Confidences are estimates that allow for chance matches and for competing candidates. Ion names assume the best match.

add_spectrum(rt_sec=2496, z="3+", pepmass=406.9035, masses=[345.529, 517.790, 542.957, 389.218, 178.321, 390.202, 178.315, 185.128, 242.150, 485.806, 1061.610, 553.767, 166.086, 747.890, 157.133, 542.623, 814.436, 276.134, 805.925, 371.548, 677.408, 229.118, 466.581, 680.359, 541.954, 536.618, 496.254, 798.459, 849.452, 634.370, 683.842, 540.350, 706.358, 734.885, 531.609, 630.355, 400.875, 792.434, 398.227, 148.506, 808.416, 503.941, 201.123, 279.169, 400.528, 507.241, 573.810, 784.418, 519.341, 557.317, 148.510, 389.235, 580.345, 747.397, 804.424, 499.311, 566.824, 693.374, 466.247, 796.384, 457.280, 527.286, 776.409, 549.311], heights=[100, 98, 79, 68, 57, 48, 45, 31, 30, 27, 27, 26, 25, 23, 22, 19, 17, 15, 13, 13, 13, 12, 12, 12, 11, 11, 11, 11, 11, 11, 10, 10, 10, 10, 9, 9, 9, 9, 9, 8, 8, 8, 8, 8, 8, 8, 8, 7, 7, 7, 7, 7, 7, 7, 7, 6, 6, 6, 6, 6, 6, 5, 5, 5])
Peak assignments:
- 157.13: a2
- 185.13: b2
- 345.53: y9(3+)
- 517.79: y9(2+)
- 540.35: c5
- 677.41: c6
- 680.36: z6
- 792.43: c7
- 808.42: z7
- 849.45: c8
- 1061.61: c10
Best match: ALPLQHDGVIR
Probability: 99%
Lower-ranked matches: none
PTMs: none
Share of listed intensity explained: 30%
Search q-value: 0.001
Observed mass: 1217.689 Da
Stretches of unproven order: A1-L2, P3-L4, V9-I10

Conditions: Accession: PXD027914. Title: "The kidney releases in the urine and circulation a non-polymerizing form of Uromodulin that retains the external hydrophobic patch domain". Sample conditions: organism: Homo sapiens; method: Orbitrap Fusion Lumos, trypsin digest, EThcD. Digested with trypsin. Fragmentation by EThcD.